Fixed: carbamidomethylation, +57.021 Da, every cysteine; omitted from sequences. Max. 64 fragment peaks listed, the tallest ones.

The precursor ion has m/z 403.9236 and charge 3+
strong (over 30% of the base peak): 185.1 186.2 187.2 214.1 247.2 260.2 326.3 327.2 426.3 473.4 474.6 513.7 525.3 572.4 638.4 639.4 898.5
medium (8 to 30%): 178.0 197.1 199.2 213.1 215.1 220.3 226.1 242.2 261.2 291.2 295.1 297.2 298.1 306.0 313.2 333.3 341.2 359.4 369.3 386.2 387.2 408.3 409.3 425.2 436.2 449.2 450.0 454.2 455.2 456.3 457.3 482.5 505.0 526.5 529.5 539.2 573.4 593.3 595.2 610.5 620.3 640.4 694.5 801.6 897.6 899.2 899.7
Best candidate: ALKPDLVNVIK 0.99
Molecular formula: C56H100N14O15
Monoisotopic mass: 1208.7493 Da
Precursor error: -0.2 ppm
Bond coverage: 7 of 10
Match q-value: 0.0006
Protein match: DNA polymerase alpha catalytic subunit (Pola1, P33609)
Protein positions: 524-534
Neutral mass: 1208.749 Da
Residues the ladder does not order: A1-L2, P4-D5, I10-K11
Peak annotations: y4 at 473.4, b6 at 638.4, y2 at 260.2, b6 M+1 at 639.4, b2 at 185.1, y4 M+1 at 474.6, b5 at 525.3, y5 at 572.4, y9++ at 513.7, b8++ at 426.3, y8 at 897.6, b3 at 313.2, y3 at 359.4, y2-H2O at 242.2, y5 M+1 at 573.4, b7++ at 369.3

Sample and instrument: The sample material stems from Mus musculus. GFP-sorted MEFs lysed in 6 M urea/200 mM ammonium bicarbonate, sonicated, digested with trypsin and Lys-C; 2 µg analysed label-free by LC-MS/MS with a 90 min gradient on an Orbitrap Eclipse; Proteome Discoverer/Mascot search. Recorded for this sample: material: oncogene-expressing (E1A, HRas G12V) mouse embryonic fibroblasts; genotype: control shRNA (Renilla); medium: DMEM with 10% FBS. Digestion enzyme: trypsin. Mass spectrometer: Orbitrap Eclipse. Fragmentation method: HCD. Expect fragment mass errors of up to 0.5 m/z.